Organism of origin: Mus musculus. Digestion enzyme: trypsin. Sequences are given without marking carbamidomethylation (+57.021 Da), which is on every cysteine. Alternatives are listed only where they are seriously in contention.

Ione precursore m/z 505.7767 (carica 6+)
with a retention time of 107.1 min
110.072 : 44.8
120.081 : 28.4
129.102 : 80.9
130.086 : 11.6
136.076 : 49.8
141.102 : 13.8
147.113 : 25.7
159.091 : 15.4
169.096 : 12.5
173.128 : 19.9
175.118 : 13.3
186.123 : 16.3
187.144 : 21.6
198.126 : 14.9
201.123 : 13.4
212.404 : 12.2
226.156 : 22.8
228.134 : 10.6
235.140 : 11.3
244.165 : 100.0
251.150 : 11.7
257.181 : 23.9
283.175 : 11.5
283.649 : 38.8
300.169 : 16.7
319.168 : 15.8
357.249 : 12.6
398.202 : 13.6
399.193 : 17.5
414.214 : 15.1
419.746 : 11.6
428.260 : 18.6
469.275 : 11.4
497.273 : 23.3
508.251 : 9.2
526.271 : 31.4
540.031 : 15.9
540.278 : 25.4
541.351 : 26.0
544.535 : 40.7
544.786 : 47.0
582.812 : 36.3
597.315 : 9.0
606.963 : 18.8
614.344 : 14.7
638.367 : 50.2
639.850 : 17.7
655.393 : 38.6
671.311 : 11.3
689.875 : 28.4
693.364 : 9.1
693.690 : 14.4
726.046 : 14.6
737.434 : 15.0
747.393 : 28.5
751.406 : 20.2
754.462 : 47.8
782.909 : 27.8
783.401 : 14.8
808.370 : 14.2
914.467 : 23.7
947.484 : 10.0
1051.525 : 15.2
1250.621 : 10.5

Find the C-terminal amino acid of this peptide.
Lysine (K)

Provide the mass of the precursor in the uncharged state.
That works out to 3028.617 Da: (m/z − 1.00728) × 6.

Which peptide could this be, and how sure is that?
- KLWLNVTPGKDVNADTILHYHQELPK (prob. 99%)

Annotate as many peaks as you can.
244.165  y2
129.102  y1-18
638.367  b5-17
136.076  Imm-Y
754.462  b6
110.072  Imm-H
655.393  b5
582.812  y9^2+
526.271  y8^2+
747.393  y12^2+
689.875  y11^2+
782.909  y13^2+
541.351  b4
147.113  y1
914.467  y7
497.273  int(PGKDV)
226.156  y2-18
751.406  y6
173.128  int(VT-28)
428.260  b3
300.169  int(LW)
186.123  int(GK)
159.091  Imm-W
1051.525  y8
414.214  int(WLN)
737.434  b6-17
614.344  y5
398.202  int(PGKD)
201.123  int(VT)
357.249  y3
251.150  int(LH)
130.086  y1-17
419.746  b7-17^2+
283.175  int(PGK)
235.140  y4-17^2+
228.134  int(LN)
508.251  int(HQEL)
693.364  y18^3+
597.315  y5-17

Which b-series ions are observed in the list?
b3, b4, b5 and b6.

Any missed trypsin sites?
Missed cleavage count: 2; located after K1 and K10.

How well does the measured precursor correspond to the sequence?
Calculated m/z: 505.7762; error: +1.0 ppm.

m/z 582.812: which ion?
m/z 582.812, ion y9^2+, the last 9 residues (LHYHQELPK), charge 2+.